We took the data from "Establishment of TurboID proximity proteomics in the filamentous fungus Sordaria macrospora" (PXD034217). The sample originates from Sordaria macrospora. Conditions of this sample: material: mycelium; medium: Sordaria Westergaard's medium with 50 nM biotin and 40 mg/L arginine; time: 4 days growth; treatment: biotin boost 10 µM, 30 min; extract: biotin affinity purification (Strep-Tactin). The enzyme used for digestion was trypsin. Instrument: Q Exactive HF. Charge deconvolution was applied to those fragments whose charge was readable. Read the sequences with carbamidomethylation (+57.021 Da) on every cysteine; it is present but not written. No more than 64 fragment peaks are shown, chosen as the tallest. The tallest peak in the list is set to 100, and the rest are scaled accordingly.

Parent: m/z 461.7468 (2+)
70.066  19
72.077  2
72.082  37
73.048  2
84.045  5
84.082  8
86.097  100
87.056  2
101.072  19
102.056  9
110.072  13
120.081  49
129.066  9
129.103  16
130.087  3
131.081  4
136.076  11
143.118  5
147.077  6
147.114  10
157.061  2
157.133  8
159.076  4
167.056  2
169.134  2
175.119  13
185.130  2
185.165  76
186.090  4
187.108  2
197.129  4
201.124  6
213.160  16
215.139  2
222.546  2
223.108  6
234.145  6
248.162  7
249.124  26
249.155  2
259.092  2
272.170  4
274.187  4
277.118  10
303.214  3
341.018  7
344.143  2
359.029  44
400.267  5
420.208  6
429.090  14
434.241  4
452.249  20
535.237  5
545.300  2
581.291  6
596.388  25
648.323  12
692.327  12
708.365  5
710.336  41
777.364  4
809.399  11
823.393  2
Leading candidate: LVEEFGTK, confident, 99%
Formula: C42H67N9O14
Mass error: -1.8 ppm
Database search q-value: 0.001
Protein match: Tryptophan--tRNA ligase, cytoplasmic (SMACR_06611, A0A8S8ZID7)
Stretches of unproven order: F5-G6
Fragment annotation: 72.08 -> immonium V, 84.05 -> immonium E-H2O, 84.08 -> immonium K-NH3, 86.10 -> immonium L/I, 102.06 -> immonium E, 120.08 -> immonium F, 129.10 -> y1-H2O, 130.09 -> y1-NH3, 131.08 -> int(GT-CO), 147.11 -> y1, 159.08 -> int(GT), 185.17 -> a2, 213.16 -> b2, 248.16 -> y2, 249.12 -> int(EF-CO), 259.09 -> int(EE), 277.12 -> int(EF), 434.24 -> y4-H2O, 452.25 -> y4, 581.29 -> y5, 692.33 -> y6-H2O, 710.34 -> y6, 809.40 -> y7